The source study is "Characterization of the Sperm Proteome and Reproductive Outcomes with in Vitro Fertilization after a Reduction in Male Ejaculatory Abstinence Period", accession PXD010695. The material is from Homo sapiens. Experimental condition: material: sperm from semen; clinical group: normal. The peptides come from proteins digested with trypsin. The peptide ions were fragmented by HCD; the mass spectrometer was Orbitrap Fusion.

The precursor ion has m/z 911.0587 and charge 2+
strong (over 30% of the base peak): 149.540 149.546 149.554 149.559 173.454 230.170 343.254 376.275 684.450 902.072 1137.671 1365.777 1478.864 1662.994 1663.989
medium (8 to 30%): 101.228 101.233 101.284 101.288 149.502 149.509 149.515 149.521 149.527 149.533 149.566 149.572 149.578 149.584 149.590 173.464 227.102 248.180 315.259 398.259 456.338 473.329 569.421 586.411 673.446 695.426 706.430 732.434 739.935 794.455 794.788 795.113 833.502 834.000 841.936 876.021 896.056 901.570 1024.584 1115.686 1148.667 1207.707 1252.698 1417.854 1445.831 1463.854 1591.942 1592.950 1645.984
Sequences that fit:
1) (tmt)-IILDLISESPIK(tmt) with a sodium ion in place of a proton (+21.982 Da) (unlocalised) (prob. 90%)
Observed mass: 1820.103 Da
Peak assignments:
- 230.170: cleaved tag
- 315.259: a1
- 343.254: b1
- 376.275: y1
- 456.338: b2
- 569.421: b3
- 586.411: y3
- 673.446: y4
- 684.450: b4
- 739.935: y11++
- 1024.584: y7
- 1137.671: y8
- 1148.667: b8
- 1252.698: y9
- 1365.777: y10
- 1417.854: a11
- 1445.831: b11
- 1478.864: y11